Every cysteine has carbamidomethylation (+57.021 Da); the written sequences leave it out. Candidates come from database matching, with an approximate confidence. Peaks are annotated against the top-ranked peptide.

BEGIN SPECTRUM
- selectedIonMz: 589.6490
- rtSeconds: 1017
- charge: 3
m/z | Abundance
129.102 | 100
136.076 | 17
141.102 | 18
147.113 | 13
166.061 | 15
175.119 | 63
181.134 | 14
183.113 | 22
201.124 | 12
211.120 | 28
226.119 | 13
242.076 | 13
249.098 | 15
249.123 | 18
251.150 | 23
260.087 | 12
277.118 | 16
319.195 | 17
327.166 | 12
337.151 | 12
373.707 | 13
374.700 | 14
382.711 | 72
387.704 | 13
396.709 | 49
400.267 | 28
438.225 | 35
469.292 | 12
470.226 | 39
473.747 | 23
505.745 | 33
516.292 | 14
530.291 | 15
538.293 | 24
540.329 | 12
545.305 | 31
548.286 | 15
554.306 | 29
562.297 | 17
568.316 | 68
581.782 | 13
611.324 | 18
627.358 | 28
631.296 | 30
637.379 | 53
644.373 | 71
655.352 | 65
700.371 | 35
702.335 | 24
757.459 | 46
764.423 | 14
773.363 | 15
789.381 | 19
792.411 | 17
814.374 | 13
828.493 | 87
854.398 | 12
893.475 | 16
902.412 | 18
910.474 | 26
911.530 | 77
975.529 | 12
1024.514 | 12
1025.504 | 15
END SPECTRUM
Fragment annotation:
y1 175.119
y4 545.305
y5 644.373
y6 757.459
y7 828.493
y8 975.529
b5 554.306
b6 655.352
b7 792.411
b7^2 396.709
b8^2 470.226
b9^2 505.745
y8-CH4SO 911.530
y9-NH3^2 548.286
b2-NH3 211.120
b7-H2O^2 387.704
a6 627.358
precursor-CH4SO^3 568.316
int. PTQ 327.166
Candidates, best first:
- ARPTQTHM(ox)ALVQLER (prob. 99%)
Mods: oxidation on M8
Chemical formula: C74H127N25O23S
Theoretical neutral mass: 1765.9257 Da
Precursor mass error: -0.3 ppm
Intensity explained: 45%
Protein match: NAD-dependent protein deacylase sirtuin-6 (SIRT6, Q8N6T7)
Position in protein: 89-103
Protein's organism: Homo sapiens
Neutral mass: 1765.925 Da
Residues the ladder does not order: A1-Q5, Q12-E14

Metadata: In terms of species, the sample is from Homo sapiens. Experimental condition: strain: HEK293T; material: cells; treatment: paclitaxel (mitotic arrest); time: mitosis; medium: DMEM with 10% fetal bovine serum; extract: anti-FLAG immunoprecipitation, in-gel digest. The protease used was trypsin. The mass spectrometer used was Q Exactive HF, with HCD as the fragmentation method.